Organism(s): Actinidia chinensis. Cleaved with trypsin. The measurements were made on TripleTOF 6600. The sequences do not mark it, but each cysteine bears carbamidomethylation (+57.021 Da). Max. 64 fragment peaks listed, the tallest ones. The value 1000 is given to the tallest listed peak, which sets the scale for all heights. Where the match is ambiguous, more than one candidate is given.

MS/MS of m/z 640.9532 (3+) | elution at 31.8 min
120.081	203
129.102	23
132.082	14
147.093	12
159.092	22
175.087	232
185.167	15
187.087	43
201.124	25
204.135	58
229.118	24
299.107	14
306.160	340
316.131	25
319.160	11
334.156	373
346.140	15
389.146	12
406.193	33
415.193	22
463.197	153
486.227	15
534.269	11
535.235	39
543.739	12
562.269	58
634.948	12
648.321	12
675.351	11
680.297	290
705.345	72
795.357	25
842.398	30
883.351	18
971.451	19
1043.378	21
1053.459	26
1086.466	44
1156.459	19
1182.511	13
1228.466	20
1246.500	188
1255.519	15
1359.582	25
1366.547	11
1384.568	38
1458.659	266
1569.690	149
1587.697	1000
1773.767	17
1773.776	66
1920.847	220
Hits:
  FWEVICDEHGIESDGK [99%]
Modified residues: only the fixed ones; Backbone bonds with an ion: 14 of 15; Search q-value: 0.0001; Order taken from the database: G15-K16
Interpreted peaks:
120.081	203 [F immonium]
129.102	23 [y1-H2O]
132.082	14 [none]
147.093	12 [none]
159.092	22 [W immonium]
175.087	232 [none]
185.167	15 [none]
187.087	43 [none]
201.124	25 [internal EV-CO]
204.135	58 [y2]
229.118	24 [internal EV]
299.107	14 [none]
306.160	340 [a2]
316.131	25 [internal WE]
319.160	11 [y3]
334.156	373 [b2]
346.140	15 [none]
389.146	12 [internal ICD]
406.193	33 [y4]
415.193	22 [none]
463.197	153 [b3]
486.227	15 [y9 2+]
534.269	11 [a4]
535.235	39 [y5]
543.739	12 [y10 2+]
562.269	58 [b4]
634.948	12 [precursor-H2O 3+]
648.321	12 [y6]
675.351	11 [b5]
680.297	290 [y12 2+]
705.345	72 [y7]
795.357	25 [none]
842.398	30 [y8]
883.351	18 [none]
971.451	19 [y9]
1043.378	21 [none]
1053.459	26 [none]
1086.466	44 [y10]
1156.459	19 [none]
1182.511	13 [none]
1228.466	20 [none]
1246.500	188 [y11]
1255.519	15 [b10-H2O]
1359.582	25 [y12]
1366.547	11 [none]
1384.568	38 [none]
1458.659	266 [y13]
1569.690	149 [y14-H2O]
1587.697	1000 [y14]
1773.767	17 [none]
1773.776	66 [y15]
1920.847	220 [precursor]